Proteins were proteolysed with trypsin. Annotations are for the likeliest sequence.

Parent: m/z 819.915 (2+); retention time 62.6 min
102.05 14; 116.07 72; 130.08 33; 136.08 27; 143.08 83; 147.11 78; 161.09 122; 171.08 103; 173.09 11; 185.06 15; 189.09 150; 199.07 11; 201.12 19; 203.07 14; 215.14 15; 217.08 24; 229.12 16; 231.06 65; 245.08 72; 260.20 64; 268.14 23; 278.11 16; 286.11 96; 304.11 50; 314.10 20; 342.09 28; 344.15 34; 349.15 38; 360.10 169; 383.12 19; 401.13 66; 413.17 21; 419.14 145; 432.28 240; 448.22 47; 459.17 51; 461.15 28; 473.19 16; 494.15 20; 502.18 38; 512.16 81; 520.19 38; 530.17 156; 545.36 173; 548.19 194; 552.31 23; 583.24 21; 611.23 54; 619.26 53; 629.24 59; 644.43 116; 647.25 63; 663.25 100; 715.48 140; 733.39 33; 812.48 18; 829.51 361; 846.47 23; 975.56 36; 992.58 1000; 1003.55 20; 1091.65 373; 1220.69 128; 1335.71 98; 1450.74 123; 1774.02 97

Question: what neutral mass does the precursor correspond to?
1637.815 Da; that is (m/z − 1.00728) times 2.

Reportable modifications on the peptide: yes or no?
No, none.

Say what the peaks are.
102.05: E immonium, 136.08: Y immonium, 147.11: y1, 161.09: a2, 171.08: b2-H2O, 173.09: int(TA), 189.09: b2, 199.07: int(TD-H2O), 201.12: int(EV-CO), 203.07: int(DD-CO), 215.14: int(IT), 217.08: int(TD), 229.12: int(EV), 231.06: int(DD), 245.08: int(DE), 260.20: y2, 278.11: int(YN), 304.11: b3, 342.09: int(DDE-H2O), 344.15: int(DEV), 349.15: int(YNA), 360.10: int(DDE), 401.13: b4-H2O, 419.14: b4, 432.28: y4, 448.22: int(VYNA), 459.17: int(DDEV), 461.15: int(TDDE), 520.19: a5, 530.17: b5-H2O, 545.36: y5, 548.19: b5, 619.26: a6, 629.24: b6-H2O, 644.43: y6, 647.25: b6, 812.48: y8-NH3, 829.51: y8, 992.58: y9, 1091.65: y10, 1220.69: y11, 1335.71: y12, 1450.74: y13

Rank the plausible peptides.
STDDEVYNAVITALK
Assignment confidence: very strong, 99%
Next best: n/a

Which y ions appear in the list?
y1, y2, y4, y5, y6, y8, y9, y10, y11, y12 and y13.

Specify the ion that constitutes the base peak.
The ion y9 accounts for m/z 992.58: the last 9 residues (YNAVITALK), charge 1+.